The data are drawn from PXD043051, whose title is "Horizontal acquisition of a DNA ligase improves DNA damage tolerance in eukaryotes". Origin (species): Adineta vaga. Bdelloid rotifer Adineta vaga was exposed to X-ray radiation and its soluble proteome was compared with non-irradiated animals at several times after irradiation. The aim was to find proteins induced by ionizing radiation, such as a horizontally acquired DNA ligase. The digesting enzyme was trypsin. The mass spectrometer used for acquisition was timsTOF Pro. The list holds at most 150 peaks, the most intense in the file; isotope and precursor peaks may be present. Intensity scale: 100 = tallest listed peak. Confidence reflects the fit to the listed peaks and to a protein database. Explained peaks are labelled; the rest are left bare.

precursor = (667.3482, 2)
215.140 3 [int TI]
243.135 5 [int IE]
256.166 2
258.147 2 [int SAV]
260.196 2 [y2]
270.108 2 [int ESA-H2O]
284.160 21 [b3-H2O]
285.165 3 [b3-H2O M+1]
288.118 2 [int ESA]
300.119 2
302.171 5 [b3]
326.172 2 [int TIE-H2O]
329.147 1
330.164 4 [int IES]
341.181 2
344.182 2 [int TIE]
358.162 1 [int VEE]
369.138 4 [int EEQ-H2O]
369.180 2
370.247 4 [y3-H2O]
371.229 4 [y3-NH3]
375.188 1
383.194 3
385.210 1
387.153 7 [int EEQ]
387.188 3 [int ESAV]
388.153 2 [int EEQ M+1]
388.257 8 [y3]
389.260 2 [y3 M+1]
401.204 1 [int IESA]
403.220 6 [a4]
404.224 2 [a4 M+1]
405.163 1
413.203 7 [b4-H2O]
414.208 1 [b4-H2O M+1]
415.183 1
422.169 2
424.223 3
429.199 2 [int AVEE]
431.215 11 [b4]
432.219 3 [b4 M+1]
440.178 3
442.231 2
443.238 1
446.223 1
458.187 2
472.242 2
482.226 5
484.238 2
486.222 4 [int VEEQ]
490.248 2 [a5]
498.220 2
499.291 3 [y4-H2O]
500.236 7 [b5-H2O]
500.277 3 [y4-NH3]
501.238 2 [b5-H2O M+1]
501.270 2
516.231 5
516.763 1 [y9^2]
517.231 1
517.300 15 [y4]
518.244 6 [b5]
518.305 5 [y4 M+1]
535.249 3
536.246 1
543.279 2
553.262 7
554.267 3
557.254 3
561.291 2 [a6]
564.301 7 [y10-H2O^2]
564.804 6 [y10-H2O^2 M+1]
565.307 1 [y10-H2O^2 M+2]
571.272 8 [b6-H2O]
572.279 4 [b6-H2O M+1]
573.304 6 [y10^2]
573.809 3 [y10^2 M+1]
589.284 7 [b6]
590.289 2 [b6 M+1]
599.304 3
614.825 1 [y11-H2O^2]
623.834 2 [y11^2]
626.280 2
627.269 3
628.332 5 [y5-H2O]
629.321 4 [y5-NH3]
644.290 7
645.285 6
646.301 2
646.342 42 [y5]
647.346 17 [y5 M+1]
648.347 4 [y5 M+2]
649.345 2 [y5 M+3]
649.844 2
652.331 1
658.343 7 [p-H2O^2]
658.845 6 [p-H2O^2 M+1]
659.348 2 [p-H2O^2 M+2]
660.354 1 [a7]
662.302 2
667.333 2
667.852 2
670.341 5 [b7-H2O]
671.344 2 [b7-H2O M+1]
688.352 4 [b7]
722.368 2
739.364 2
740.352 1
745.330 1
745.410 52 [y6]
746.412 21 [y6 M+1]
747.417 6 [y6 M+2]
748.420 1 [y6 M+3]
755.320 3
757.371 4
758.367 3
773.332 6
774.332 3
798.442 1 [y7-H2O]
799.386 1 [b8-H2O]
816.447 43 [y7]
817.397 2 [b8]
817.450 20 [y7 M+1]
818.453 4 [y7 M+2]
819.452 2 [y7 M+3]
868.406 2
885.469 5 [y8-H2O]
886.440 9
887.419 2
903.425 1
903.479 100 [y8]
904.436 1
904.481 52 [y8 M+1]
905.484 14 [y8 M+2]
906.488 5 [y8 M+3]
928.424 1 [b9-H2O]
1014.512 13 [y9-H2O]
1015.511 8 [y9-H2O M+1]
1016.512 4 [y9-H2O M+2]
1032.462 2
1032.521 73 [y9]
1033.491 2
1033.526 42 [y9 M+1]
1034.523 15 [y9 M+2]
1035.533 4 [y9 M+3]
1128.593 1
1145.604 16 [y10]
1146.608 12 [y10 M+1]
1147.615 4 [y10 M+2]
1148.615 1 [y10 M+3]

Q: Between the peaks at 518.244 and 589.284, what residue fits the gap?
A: The observed gap, 71.040, agrees with the residue mass of alanine (A), 71.037.

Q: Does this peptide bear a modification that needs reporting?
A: The answer is no.

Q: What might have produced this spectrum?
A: STIESAVEEQIK, probability 99%

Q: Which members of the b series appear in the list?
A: b3, b4, b5, b6, b7 and b8.

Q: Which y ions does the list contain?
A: y2, y3, y4, y5, y6, y7, y8, y9, y10 and y11.

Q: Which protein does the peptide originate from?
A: Endoplasmic reticulum chaperone BIP (EDS130_LOCUS30313, A0A815D9H1, Adineta ricciae), residues 580 to 591.

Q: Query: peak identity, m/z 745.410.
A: The peak at m/z 745.410 comes from y6, that is, the last 6 residues (VEEQIK), charge 1+.